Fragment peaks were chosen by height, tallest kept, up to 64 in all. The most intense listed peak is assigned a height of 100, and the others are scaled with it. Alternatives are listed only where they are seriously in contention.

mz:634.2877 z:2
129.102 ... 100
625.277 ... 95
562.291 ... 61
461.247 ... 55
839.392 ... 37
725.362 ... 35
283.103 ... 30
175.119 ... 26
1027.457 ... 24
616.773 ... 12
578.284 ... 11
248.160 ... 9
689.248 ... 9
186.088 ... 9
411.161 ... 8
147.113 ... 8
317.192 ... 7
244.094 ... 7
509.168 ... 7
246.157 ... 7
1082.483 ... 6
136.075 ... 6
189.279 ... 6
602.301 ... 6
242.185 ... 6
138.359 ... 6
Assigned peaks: 175.119 y1 +R, 246.157 y2 +A, 317.192 y3 +A, 461.247 y5 +GS, 562.291 y6 +T, 725.362 y7 +Y, 839.392 y8 +N, 1082.483 y10 +NE, 186.088 b2 +QG, 283.103 b3-17, 411.161 b4-18, 689.248 b6-17, 625.277 precursor-18^2+, 244.094 internal NE, 136.075 Imm-Y
Candidate: QGNENYTGSAAR (very strong, 99%)
Elemental formula: C50H78N18O21
Theoretical neutral mass: 1266.5589 Da
Mass error: +1.5 ppm
Explained intensity: 67%
Bonds covered: 8 of 11
From protein: Talin-1 (A0A7M7H5R8)
Position in protein: 1134-1145
Protein's organism: Nasonia vitripennis
Neutral mass: 1266.561 Da
Residues whose order the peaks leave open: Q1-G2, N3-E4, G8-S9

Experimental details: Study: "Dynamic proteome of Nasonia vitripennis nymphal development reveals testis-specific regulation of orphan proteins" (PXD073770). The sample was sourced from Nasonia vitripennis. Enzymatic digestion was performed using trypsin. MS/MS acquired on Q Exactive HF.